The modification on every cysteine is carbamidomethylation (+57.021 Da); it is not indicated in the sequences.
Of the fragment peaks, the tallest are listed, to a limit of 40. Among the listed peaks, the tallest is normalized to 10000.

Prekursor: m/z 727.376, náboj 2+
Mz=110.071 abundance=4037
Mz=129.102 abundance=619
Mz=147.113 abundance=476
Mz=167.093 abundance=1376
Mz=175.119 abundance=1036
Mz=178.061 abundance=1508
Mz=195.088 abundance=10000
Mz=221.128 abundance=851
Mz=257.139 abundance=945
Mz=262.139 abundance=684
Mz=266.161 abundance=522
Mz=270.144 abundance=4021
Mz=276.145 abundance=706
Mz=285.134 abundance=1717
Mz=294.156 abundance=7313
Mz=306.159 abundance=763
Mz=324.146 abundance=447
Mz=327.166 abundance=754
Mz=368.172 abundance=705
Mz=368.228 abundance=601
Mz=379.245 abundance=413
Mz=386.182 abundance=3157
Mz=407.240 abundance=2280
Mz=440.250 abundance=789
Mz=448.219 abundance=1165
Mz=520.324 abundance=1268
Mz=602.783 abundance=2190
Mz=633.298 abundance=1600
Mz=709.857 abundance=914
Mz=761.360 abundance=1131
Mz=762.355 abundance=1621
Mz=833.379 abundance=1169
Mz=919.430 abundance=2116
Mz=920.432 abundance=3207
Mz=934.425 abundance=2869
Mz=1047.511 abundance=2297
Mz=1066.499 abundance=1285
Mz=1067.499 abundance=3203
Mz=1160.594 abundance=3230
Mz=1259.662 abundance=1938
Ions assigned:
147.113	y1 +K
262.139	y2 +D
448.219	y3 +W
633.298	y5 +GQ
833.379	y7 +AE
934.425	y8 +T
1047.511	y9 +L
1160.594	y10 +L
1259.662	y11 +V
195.088	b2 +GH
294.156	b3 +V
407.240	b4 +L
520.324	b5 +L
129.102	y1-H2O
276.145	b3-H2O
167.093	a2
266.161	a3
379.245	a4
110.071	immonium H
Plausible peptides:
1. GHVLLTAEGQWDK | 99%
Modified residues: none | Chemical formula: C65H100N18O20 | Calculated monoisotopic mass: 1452.7361 Da | Share of listed intensity explained: 57% | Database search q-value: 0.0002 | Protein: Oxysterol-binding protein (A0A0F7SVL9) | Order not shown by the fragments: G1-H2, A7-E8, G9-Q10

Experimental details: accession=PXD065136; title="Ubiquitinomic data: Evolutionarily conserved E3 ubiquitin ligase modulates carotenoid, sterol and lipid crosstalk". The biological source of the sample is Phaffia rhodozyma. Sample details: strain: CBS 6938; material: cells; time: 12 h culture; extract: K-ε-GG ubiquitin remnant peptide enrichment. Proteolytic enzyme: trypsin. The spectra come from Q Exactive HF-X, and fragmentation was by HCD.